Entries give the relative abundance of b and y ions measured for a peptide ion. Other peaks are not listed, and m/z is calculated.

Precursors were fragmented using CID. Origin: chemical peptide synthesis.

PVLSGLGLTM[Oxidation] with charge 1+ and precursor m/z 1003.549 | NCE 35
	310.213|2 = b3
	380.185|3 = y3
	397.245|6 = b4
	437.206|5 = y4
	454.266|10 = b5
	550.291|8 = y5
	567.350|36 = b6
	607.312|34 = y6
	624.372|39 = b7
	694.344|43 = y7
	737.456|100 = b8
	807.428|38 = y8
	838.503|85 = b9
	906.496|3 = y9

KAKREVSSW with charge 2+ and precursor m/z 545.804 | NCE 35
	200.139|6 = b2
	205.097|22 = y1
	292.129|28 = y2
	328.234|3 = b3
	356.727|19 = b6++
	379.161|8 = y3
	382.190|8 = y6++
	400.243|22 = b7++
	443.759|100 = b8++
	446.238|6 = y7++
	478.230|6 = y4
	481.756|47 = y8++
	484.335|11 = b4
	613.378|14 = b5
	712.446|44 = b6
	763.373|19 = y6
	799.478|11 = b7
	886.510|8 = b8
	891.468|28 = y7
	962.505|44 = y8

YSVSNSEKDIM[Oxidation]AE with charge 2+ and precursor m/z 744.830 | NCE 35
	219.098|6 = y2
	251.103|5 = b2
	350.171|1 = b3
	366.133|30 = y3
	426.194|3 = y7++
	437.203|3 = b4
	448.211|3 = b8++
	469.710|6 = y8++
	479.217|7 = y4
	505.725|2 = b9++
	526.732|6 = y9++
	551.246|10 = b5
	562.267|7 = b10++
	570.248|8 = y10++
	594.244|10 = y5
	619.782|14 = y11++
	635.785|43 = b11++
	638.278|18 = b6
	663.298|22 = y12++
	671.303|100 = b12++
	722.339|29 = y6
	767.321|10 = b7
	851.382|20 = y7
	895.416|11 = b8
	938.414|27 = y8
	1010.443|14 = b9
	1052.456|47 = y9
	1123.527|65 = b10
	1139.489|3 = y10
	1238.557|15 = y11
	1270.562|42 = b11
	1341.599|2 = b12

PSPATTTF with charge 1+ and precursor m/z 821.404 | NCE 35
	353.182|8 = b4
	454.230|12 = b5
	469.229|2 = y4
	555.277|9 = b6
	637.319|100 = y6
	656.325|14 = b7
	724.351|3 = y7

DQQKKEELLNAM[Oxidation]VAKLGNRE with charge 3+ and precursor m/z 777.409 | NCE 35
	244.093|6 = b2
	372.151|19 = b3
	418.204|6 = y3
	475.226|56 = y4
	517.277|12 = y9++
	552.795|12 = y10++
	556.801|12 = b9++
	588.310|75 = y5
	609.817|12 = y11++
	613.822|12 = b10++
	628.341|19 = b5
	649.341|25 = b11++
	666.359|12 = y12++
	716.405|62 = y6
	722.901|56 = y13++
	757.384|50 = b6
	787.442|69 = y7
	807.911|6 = b14++
	851.943|87 = y15++
	871.959|37 = b15++
	886.510|44 = y8
	915.991|100 = y16++
	928.501|25 = b16++
	957.012|12 = b17++
	980.038|69 = y17++
	999.511|25 = b8
	1014.033|25 = b18++
	1033.546|25 = y9
	1044.068|31 = y18++
	1092.084|6 = b19++
	1104.583|19 = y10
	1112.595|19 = b9
	1218.626|12 = y11
	1226.638|12 = b10

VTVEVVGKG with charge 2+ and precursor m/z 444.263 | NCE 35
	201.123|34 = b2
	204.134|3 = y2
	230.150|1 = y5++
	261.156|21 = y3
	300.192|2 = b3
	344.205|17 = y7++
	360.224|21 = y4
	394.729|3 = y8++
	406.747|83 = b8++
	429.234|21 = b4
	459.293|20 = y5
	528.303|46 = b5
	588.335|36 = y6
	627.371|28 = b6
	684.393|12 = b7
	687.404|100 = y7
	788.451|13 = y8
	812.488|1 = b8

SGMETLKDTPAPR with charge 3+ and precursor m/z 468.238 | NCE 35
	145.061|2 = b2
	175.119|1 = y1
	220.634|27 = y4++
	271.158|3 = y5++
	272.172|8 = y2
	276.101|5 = b3
	343.209|8 = y3
	374.189|4 = b7++
	392.719|6 = y7++
	405.144|7 = b4
	431.702|6 = b8++
	440.262|100 = y4
	449.261|7 = y8++
	482.226|45 = b9++
	499.785|14 = y9++
	506.192|2 = b5
	530.753|1 = b10++
	541.309|3 = y5
	564.306|25 = y10++
	566.271|2 = b11++
	619.276|6 = b6
	629.827|33 = y11++
	656.336|6 = y6
	658.337|12 = y12++
	747.371|2 = b7
	862.398|4 = b8
	963.445|12 = b9

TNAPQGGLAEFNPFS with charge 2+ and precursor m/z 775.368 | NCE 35
	350.171|50 = y3
	464.214|50 = y4
	611.282|25 = y5
	739.373|75 = b8
	740.325|100 = y6
	810.410|50 = b9
	811.362|100 = y7
	924.446|75 = y8
	939.453|50 = b10
	1038.489|25 = y10
	1086.521|75 = b11
	1200.564|75 = b12

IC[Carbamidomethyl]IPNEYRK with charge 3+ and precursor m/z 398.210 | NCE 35
	233.642|3 = y3++
	274.122|18 = b2
	355.185|2 = y5++
	387.206|5 = b3
	403.711|10 = y6++
	460.253|100 = y7++
	466.277|3 = y3
	523.758|1 = b8++
	540.269|52 = y8++
	595.320|2 = y4
	709.363|1 = y5
	806.416|8 = y6

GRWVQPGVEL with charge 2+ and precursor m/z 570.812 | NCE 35
	261.145|8 = y2
	440.743|17 = b8++
	499.278|16 = b4
	505.264|67 = b9++
	514.287|93 = y5
	627.336|100 = b5
	642.346|13 = y6
	781.410|1 = b7
	880.479|37 = b8
	1009.521|2 = b9

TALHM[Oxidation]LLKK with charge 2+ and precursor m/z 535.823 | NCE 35
	173.092|8 = b2
	251.192|4 = y4++
	275.208|16 = y2
	286.176|4 = b3
	388.292|12 = y3
	393.239|28 = y6++
	423.235|16 = b4
	449.781|100 = y7++
	462.770|12 = b8++
	485.299|20 = y8++
	501.376|12 = y4
	570.270|8 = b5
	648.411|24 = y5
	683.354|20 = b6
	785.470|40 = y6
	796.439|64 = b7
	898.554|12 = y7
	924.534|44 = b8